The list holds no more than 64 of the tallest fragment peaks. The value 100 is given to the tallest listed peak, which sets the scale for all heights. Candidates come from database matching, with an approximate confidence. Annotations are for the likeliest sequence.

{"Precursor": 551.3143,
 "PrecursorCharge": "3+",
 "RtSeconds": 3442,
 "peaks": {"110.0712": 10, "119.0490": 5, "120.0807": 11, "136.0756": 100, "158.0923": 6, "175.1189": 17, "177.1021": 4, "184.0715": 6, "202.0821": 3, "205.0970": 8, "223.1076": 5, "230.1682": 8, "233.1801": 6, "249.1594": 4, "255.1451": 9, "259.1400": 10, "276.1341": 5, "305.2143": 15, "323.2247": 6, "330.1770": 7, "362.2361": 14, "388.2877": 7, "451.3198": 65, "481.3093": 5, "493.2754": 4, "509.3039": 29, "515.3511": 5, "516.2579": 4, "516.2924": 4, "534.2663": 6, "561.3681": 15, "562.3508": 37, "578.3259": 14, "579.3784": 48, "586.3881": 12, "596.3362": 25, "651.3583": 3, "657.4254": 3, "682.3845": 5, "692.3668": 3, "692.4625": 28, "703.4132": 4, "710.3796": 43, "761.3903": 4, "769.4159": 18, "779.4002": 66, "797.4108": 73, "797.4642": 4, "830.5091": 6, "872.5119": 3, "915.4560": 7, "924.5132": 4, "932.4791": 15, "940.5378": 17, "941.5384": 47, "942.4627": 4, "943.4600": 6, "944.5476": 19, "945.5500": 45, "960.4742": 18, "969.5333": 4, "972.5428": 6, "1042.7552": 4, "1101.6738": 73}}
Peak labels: y1 +K(tmtpro) at 451.3198, y2 +Q at 579.3784, y3 +L at 692.4625, b1 +(tmtpro)-G at 362.2361, b2 +F at 509.3039, b3 +S at 596.3362, b4 +N at 710.3796, b5 +S at 797.4108, b6 +Y at 960.4742, y2-H2O at 561.3681, y2-NH3 at 562.3508, b3-H2O at 578.3259, b4-H2O at 692.3668, b5-H2O at 779.4002, b6-H2O at 942.4627, a2 at 481.3093, a4 at 682.3845, a5 at 769.4159, a6 at 932.4791, internal SN-H2O at 184.0715, internal SN at 202.0821, imm(F) at 120.0807, imm(Y) at 136.0756, whole tag at 305.2143
Best match: (tmtpro)-GFSNSYLQK(tmtpro)
Certainty: high
Mods: a TMTpro tag on the N-terminus and a TMTpro tag on K9
Monoisotopic mass: 1650.9227 Da
Precursor mass error: -1.0 ppm
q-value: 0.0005
Protein match: cAMP and cAMP-inhibited cGMP 3',5'-cyclic phosphodiesterase 10A (Pde10a, Q9QYJ6)
Precursor neutral mass: 1650.921 Da

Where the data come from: This sample is of Rattus norvegicus origin. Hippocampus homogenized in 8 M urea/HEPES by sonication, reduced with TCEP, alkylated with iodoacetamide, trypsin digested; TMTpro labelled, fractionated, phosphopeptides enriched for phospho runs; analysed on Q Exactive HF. Experimental condition: material: hippocampus; time: aged (70 weeks old at start); tmt mix: ethanol gavage and water gavage rats; fraction: 14. The protein sample was treated with trypsin for digestion. Spectra from Q Exactive HF.